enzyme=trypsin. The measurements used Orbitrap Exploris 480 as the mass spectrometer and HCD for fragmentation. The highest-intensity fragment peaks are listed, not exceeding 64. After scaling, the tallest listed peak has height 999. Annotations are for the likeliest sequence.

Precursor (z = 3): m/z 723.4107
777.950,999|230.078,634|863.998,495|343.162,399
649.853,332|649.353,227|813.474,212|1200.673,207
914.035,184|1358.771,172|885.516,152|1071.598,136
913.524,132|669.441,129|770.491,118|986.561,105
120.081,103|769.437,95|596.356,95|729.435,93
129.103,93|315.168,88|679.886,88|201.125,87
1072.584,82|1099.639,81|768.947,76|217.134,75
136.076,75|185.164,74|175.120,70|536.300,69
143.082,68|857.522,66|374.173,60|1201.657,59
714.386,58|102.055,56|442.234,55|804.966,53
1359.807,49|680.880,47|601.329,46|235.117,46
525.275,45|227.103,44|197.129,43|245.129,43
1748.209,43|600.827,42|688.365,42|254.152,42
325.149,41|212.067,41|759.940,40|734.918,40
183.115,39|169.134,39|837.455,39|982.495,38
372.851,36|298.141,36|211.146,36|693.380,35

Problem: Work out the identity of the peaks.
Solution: 102.055 [imm. E], 169.134 [internal PV-CO], 175.120 [y(1)], 183.115 [internal VT-H2O], 197.129 [internal PV], 201.125 [internal VT], 212.067 [b(2)-H2O], 230.078 [b(2)], 254.152 [internal PVG], 315.168 [a(3)], 325.149 [b(3)-H2O], 343.162 [b(3)], 442.234 [b(4)], 525.275 [b(5)-H2O], 679.886 [y(12)^2], 768.947 [y(14)-H2O^2], 769.437 [y(14)-NH3^2], 777.950 [y(14)^2], 804.966 [y(15)-NH3^2], 813.474 [y(15)^2], 857.522 [y(7)], 863.998 [y(16)^2], 913.524 [y(17)^2], 986.561 [y(8)], 1099.639 [y(9)], 1358.771 [y(12)]

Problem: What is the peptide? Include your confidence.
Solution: DNLVTAPVGTTLEQAKEILR [highly likely, 90%]